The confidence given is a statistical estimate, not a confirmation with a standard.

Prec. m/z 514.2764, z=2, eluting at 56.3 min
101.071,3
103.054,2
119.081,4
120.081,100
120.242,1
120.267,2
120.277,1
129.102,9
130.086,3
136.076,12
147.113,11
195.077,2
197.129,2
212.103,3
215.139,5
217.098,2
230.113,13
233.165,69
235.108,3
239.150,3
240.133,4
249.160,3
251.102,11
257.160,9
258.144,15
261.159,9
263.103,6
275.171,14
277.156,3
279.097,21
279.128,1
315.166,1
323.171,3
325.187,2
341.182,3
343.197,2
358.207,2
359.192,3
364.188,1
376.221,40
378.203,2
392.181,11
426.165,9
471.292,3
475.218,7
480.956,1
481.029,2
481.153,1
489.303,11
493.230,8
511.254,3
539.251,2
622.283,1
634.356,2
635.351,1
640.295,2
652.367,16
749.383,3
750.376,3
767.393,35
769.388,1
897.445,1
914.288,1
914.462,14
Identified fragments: 101.071 = Q immonium, 120.081 = F immonium, 129.102 = y1-18, 130.086 = y1-17, 136.076 = Y immonium, 147.113 = y1, 197.129 = int(IT-18), 212.103 = int(TQ-18), 215.139 = int(IT), 230.113 = int(TQ), 233.165 = a2, 235.108 = int(FD-28), 249.160 = int(YI-28), 251.102 = int(DY-28), 257.160 = y2-18, 258.144 = y2-17, 261.159 = b2, 263.103 = int(FD), 275.171 = y2, 277.156 = int(YI), 279.097 = int(DY), 325.187 = int(ITQ-18), 343.197 = int(ITQ), 358.207 = y3-18, 359.192 = y3-17, 376.221 = y3, 378.203 = int(YIT), 392.181 = int(DYI), 426.165 = int(FDY), 471.292 = y4-18, 489.303 = y4, 493.230 = int(DYIT), 511.254 = a4, 539.251 = b4, 634.356 = y5-18, 652.367 = y5, 749.383 = y6-18, 767.393 = y6, 914.462 = y7
Matches:
#1 LFDYITQK	99%
Precursor mass error: -0.3 ppm; Bond coverage: 7 of 7; Protein's organism: Drosophila melanogaster; Observed mass: 1026.538 Da; Residues the ladder does not order: none

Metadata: The biological material was derived from Drosophila melanogaster. Digest: trypsin. For these measurements the instrument was Q Exactive and fragmentation was done by HCD.